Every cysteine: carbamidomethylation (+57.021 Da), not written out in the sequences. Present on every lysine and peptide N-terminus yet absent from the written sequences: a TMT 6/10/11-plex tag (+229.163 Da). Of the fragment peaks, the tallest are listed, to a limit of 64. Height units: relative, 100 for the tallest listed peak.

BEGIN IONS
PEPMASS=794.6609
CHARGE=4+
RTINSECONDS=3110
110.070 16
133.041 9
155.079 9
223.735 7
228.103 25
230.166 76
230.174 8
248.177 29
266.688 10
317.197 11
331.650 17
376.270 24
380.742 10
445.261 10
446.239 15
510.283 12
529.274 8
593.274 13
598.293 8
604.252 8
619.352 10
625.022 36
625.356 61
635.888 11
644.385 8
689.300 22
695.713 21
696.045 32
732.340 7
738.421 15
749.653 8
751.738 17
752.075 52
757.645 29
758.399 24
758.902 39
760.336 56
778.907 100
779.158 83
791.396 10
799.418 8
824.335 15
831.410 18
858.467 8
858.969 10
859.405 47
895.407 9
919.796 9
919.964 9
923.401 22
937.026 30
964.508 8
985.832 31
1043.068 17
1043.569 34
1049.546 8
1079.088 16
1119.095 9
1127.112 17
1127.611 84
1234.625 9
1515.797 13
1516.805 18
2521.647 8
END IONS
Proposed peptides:
- SEM[Oxidation]CAVPAPDKPALSEEEVERK, very high, 99%
Formula: C127[13C]12H230N31[15N]3O45S2
Mass error: -11.5 ppm
Matched intensity: 53%
Cleavages seen: 13 of 21
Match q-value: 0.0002
Observed mass: 3174.614 Da
Order taken from the database: C4-A5, P7-A8, P9-D10, P12-L14, S15-E17, V19-E20
Peak annotations: 376.270 = y1, 266.688 = y2²⁺, 380.742 = y4²⁺, 445.261 = y5²⁺, 1234.625 = y8, 1515.797 = y11, 758.399 = y11²⁺, 937.026 = y12²⁺, 625.022 = y12³⁺, 1043.068 = y14²⁺, 695.713 = y14³⁺, 1127.112 = y16²⁺, 751.738 = y16³⁺, 317.197 = b1, 446.239 = b2, 593.274 = b3, 824.335 = b5, 923.401 = b6, 644.385 = y3-NH3, 529.274 = b3-CH4SO, 689.300 = b4-CH4SO, 760.336 = b5-CH4SO, 859.405 = b6-CH4SO, 895.407 = a6, 738.421 = internal-PAPDK, 133.041 = immonium C(cam), 230.166 = intact tag, 625.356 = y12³⁺ isotope, 696.045 = y14³⁺ isotope, 758.902 = y11²⁺ isotope, 1043.569 = y14²⁺ isotope, 1516.805 = y11 isotope

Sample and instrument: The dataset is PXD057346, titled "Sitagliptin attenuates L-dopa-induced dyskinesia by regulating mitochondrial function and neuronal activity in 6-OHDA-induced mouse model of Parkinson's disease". Biological source: Mus musculus. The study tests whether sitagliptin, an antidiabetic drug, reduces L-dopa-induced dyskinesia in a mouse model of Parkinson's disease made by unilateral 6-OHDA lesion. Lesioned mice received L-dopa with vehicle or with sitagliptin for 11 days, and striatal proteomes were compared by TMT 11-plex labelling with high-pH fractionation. Recorded for this sample: run type: fraction series; material: striatum; mixed conditions: vehicle + L-dopa and sitagliptin + L-dopa; fraction: fraction 11. The peptides come from proteins digested with trypsin. The mass spectrometer used was Orbitrap Exploris 240, with HCD as the fragmentation method.